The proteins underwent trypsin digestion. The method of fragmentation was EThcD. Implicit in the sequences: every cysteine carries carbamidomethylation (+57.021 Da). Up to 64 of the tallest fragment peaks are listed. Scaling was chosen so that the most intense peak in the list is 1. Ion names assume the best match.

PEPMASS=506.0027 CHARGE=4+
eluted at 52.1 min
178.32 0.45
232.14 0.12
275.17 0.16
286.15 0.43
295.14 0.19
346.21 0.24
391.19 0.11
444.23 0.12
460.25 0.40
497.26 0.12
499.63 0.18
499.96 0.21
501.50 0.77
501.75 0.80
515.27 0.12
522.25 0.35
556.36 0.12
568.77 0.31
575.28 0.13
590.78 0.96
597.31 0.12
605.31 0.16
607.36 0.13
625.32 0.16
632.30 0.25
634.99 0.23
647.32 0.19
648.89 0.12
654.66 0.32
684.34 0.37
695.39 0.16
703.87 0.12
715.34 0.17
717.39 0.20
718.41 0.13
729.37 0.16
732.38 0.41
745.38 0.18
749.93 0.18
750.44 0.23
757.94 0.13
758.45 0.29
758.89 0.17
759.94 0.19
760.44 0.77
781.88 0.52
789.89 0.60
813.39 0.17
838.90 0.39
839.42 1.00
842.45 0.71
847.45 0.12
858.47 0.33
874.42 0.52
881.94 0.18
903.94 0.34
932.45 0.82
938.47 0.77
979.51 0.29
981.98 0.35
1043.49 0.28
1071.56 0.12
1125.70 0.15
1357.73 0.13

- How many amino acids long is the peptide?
  Residue count: 18.

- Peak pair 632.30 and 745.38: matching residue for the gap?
  The two peaks differ by 113.08; this matches leucine or isoleucine (L/I), residue mass 113.08.

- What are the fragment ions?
  232.14 is y2, 460.25 is y4, 575.28 is y5, 632.30 is y6, 745.38 is y7, 858.47 is y8, 789.89 is y14++, 444.23 is z4, 729.37 is z7, 842.45 is z8, 979.51 is z9, 605.31 is z11++, 781.88 is z14++, 838.90 is z15++, 874.42 is z16++, 938.47 is z17++, 275.17 is c2, 346.21 is c3, 597.31 is c5, 684.34 is c6, 813.39 is c7, 1043.49 is c9, 522.25 is c9++, 590.78 is c10++, 647.32 is c11++, 703.87 is c12++, 732.38 is c13++, 839.42 is c15++, 903.94 is c16++, 932.45 is c17++, 715.34 is b13-NH3++, 501.50 is precursor-H2O++++, 501.75 is precursor-NH3++++

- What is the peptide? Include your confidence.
  EKANHSEVMHIIGDVEGR
Estimated confidence: 99%

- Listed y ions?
  y2, y4, y5, y6, y7, y8 and y14.

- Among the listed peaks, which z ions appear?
  z4, z7, z8, z9, z11, z14, z15, z16 and z17.